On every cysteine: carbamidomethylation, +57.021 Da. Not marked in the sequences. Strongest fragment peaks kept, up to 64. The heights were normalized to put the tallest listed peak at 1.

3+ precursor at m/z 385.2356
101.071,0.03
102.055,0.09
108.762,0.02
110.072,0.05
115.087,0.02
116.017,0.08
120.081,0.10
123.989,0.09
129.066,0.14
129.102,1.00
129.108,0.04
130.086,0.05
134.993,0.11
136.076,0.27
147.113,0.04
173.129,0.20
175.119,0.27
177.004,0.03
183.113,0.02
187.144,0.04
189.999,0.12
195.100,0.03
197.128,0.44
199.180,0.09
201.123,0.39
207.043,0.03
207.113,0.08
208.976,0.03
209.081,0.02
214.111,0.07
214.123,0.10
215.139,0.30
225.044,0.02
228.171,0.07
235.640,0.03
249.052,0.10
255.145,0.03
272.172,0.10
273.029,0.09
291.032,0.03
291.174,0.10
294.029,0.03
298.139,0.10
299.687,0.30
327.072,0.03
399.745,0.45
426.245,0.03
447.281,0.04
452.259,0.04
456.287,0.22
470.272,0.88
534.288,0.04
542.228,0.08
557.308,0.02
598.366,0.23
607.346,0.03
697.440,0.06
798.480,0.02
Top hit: EIITVKPTPR, 99%
Molecular formula: C52H92N14O15
Mass error: -1.5 ppm
Explained intensity: 51%
Bond coverage: 7 of 9
Source protein: Microtubule-associated protein 9 (Map9, Q3TRR0)
Organism: Mus musculus
Observed mass: 1152.685 Da
Residues whose order the peaks leave open: E1-I2, P7-T8
Interpreted peaks: {"a1": 102.06, "int. TV-CO": 173.13, "y1": 175.12, "int. TV-H2O": 183.11, "int. TV": 201.12, "a2": 215.14, "int. VK": 228.17, "y4++": 235.64, "y2-NH3": 255.15, "y2": 272.17, "y5-NH3++": 291.17, "y5++": 299.69, "y7++": 399.75, "y8-H2O++": 447.28, "y4-H2O": 452.26, "y8++": 456.29, "y4": 470.27, "y5": 598.37, "y6": 697.44, "y7": 798.48}

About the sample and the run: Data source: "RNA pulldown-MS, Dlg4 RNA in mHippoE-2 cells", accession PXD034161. The sample comes from Mus musculus. Sample details: strain: mHippoE-2; material: hippocampal cell line lysate; extract: RNA pulldown, streptavidin-agarose, biotin elution. Protein digestion was performed with trypsin. Source instrument: Q Exactive HF.